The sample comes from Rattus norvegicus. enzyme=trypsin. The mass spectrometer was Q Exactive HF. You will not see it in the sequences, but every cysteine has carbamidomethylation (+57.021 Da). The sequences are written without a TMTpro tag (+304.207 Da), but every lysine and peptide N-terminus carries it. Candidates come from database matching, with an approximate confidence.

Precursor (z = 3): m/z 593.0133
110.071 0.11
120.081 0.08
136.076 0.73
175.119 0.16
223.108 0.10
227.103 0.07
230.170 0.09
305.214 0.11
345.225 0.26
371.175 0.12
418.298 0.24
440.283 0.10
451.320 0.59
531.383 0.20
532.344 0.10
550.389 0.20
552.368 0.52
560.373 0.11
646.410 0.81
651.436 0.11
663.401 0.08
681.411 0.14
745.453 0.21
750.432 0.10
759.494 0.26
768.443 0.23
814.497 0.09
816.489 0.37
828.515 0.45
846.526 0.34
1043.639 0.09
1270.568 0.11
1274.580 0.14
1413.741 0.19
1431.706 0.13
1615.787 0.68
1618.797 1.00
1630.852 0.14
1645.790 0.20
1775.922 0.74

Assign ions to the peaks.
b3 at 646.410, imm Y at 136.076, y1 at 451.320, y2 at 552.368, b5-H2O at 828.515, b5 at 846.526, b4 at 759.494, b1 at 418.298, y4 at 768.443, b2 at 531.383, y3 at 681.411, whole tag at 305.214, y4-H2O at 750.432, y3-H2O at 663.401

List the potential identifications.
LIDISYSETK [99%]